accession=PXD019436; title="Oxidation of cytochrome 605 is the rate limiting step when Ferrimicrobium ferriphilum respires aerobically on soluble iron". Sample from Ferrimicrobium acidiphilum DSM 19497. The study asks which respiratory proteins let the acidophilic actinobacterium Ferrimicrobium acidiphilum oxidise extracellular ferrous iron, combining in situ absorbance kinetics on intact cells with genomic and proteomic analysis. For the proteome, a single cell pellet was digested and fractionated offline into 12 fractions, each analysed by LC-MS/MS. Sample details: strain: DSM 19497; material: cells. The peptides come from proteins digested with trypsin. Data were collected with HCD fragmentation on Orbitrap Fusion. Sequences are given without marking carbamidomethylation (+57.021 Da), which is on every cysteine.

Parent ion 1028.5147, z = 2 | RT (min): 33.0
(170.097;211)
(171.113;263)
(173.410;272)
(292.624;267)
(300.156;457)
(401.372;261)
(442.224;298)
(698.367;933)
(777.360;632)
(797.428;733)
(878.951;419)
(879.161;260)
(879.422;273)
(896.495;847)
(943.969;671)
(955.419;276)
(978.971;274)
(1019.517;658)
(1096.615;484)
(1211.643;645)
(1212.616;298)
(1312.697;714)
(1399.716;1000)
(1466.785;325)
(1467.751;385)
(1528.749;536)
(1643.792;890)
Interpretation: VAELDQ(+0.98)STDTVVVHEWVK
Probability correct: 99%
Modifications: deamidation on Q6
Molecular formula: C91H142N22O32
Theoretical neutral mass: 2055.0161 Da
Backbone bonds with an ion: 12 of 17
Neutral mass: 2055.015 Da
Fragment ions:
171.11 b2
300.16 b3
698.37 y5
797.43 y6
878.95 y15^2
896.50 y7
978.97 y17^2
1019.52 precursor-H2O^2
1096.62 y9
1211.64 y10
1312.70 y11
1399.72 y12
1528.75 y13
1643.79 y14